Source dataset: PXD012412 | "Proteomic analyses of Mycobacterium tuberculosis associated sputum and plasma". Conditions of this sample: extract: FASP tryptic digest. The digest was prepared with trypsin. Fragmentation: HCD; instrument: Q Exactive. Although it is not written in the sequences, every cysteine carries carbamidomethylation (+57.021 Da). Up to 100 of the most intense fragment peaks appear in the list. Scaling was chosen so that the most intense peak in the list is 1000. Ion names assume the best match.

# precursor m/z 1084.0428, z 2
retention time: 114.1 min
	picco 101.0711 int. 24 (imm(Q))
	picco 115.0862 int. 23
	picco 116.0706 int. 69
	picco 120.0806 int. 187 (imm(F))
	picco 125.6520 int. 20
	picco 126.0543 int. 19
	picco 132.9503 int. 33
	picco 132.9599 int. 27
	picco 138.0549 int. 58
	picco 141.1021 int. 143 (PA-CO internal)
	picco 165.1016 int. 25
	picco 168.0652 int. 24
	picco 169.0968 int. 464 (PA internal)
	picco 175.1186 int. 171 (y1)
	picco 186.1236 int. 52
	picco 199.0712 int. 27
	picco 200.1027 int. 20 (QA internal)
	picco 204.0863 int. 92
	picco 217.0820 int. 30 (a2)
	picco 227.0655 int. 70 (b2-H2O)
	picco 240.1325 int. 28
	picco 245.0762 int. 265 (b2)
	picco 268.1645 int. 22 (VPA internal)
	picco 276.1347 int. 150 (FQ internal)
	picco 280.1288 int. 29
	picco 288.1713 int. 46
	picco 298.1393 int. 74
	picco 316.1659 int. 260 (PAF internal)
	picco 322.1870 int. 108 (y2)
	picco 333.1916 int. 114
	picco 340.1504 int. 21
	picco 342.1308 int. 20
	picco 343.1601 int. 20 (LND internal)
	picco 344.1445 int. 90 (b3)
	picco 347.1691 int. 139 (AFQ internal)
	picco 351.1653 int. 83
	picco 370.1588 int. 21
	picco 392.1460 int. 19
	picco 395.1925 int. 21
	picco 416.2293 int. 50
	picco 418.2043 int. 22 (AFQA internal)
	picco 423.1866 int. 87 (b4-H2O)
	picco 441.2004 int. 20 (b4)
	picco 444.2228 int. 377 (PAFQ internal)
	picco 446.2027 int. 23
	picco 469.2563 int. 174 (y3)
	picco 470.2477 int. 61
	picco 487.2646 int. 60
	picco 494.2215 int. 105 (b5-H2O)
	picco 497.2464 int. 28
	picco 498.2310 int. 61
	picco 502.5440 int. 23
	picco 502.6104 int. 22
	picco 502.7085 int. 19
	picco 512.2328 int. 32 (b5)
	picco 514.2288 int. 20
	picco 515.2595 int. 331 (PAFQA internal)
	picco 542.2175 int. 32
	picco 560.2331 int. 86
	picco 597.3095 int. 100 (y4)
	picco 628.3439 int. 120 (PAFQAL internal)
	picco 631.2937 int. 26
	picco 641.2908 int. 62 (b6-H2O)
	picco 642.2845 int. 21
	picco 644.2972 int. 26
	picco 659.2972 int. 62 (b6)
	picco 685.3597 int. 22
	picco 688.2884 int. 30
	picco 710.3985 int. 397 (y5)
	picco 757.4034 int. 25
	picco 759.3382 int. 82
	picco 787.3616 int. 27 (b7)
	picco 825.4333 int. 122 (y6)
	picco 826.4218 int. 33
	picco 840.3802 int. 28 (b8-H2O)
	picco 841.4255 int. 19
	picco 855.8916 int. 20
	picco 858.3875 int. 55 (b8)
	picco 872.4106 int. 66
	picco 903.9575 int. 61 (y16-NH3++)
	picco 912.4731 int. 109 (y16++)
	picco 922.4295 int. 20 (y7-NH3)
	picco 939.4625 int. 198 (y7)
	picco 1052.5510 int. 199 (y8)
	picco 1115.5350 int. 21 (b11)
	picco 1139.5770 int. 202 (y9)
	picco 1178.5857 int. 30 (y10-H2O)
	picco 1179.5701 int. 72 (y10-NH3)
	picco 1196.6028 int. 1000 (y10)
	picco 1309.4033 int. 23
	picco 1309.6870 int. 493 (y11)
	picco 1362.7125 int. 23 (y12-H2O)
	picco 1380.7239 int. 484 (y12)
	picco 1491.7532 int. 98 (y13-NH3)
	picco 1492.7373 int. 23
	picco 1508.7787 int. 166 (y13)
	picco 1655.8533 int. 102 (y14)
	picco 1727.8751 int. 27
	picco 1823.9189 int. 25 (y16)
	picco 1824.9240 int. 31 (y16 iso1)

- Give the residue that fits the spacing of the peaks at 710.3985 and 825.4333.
  The residue mass of aspartate (D) is 115.0269, which matches the gap of 115.0348.

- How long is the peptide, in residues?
  Residue count: 19.

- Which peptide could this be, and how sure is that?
  EDVPAFQALGSLNDLQFFR [99%]

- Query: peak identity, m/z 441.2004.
  At m/z 441.2004: b4, corresponding to the first 4 residues (EDVP), charge 1+.

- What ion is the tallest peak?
  The m/z 1196.6028 peak is y10, meaning the last 10 residues (GSLNDLQFFR), charge 1+.

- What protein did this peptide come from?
  Zinc-alpha-2-glycoprotein (AZGP1, P25311, Homo sapiens), residues 42 to 60.